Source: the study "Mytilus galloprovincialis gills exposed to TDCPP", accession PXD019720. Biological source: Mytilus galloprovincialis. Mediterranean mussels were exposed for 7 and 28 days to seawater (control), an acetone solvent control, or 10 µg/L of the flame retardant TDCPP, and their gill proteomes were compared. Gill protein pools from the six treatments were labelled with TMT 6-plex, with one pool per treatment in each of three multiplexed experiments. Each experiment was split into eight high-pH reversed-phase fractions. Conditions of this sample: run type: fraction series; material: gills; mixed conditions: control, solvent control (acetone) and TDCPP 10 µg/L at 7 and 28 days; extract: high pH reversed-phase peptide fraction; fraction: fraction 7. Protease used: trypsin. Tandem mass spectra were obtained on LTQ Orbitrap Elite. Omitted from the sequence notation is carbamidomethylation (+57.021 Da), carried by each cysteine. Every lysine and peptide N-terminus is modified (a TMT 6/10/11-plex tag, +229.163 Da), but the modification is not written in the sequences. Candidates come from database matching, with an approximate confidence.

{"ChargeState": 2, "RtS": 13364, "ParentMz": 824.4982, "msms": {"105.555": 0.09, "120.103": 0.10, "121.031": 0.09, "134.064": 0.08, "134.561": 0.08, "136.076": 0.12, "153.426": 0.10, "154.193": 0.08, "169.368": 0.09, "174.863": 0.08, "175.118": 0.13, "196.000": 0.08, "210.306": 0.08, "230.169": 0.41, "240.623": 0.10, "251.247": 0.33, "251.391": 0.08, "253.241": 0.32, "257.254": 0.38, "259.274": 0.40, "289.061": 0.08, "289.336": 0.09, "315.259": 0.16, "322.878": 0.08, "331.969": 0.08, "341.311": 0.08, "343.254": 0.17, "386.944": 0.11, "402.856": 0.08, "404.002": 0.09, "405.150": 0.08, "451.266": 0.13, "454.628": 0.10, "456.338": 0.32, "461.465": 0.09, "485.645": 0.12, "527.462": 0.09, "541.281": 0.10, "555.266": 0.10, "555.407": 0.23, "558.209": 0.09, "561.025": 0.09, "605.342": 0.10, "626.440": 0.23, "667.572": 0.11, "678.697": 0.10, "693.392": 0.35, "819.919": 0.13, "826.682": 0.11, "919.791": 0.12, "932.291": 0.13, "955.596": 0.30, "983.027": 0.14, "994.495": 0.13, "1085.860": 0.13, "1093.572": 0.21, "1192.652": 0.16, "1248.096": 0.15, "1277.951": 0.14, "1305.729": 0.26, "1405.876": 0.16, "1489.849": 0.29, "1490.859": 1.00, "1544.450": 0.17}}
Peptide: LLVALTDLELYR, secure
Mods: only the fixed ones
Molecular formula: C74[13C]4H131N16[15N]O21
Theoretical neutral mass: 1646.9810 Da
Mass error: +0.5 ppm
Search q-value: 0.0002
Protein: UNC-45/Cro1/She4 central domain-containing protein (MGAL_10B026981, A0A8B6ECI2)
Precursor neutral mass: 1646.982 Da
Residues the ladder does not order: L5-D7, L8-E9, L10-Y11
Peak annotations: Imm-Y at 136.076; y1 at 175.118; intact tag at 230.169; a1 at 315.259; b1 at 343.254; y3 at 451.266; b2 at 456.338; b3 at 555.407; b4 at 626.440; y5 at 693.392; b7 at 955.596; y9 at 1093.572; y10 at 1192.652; y11 at 1305.729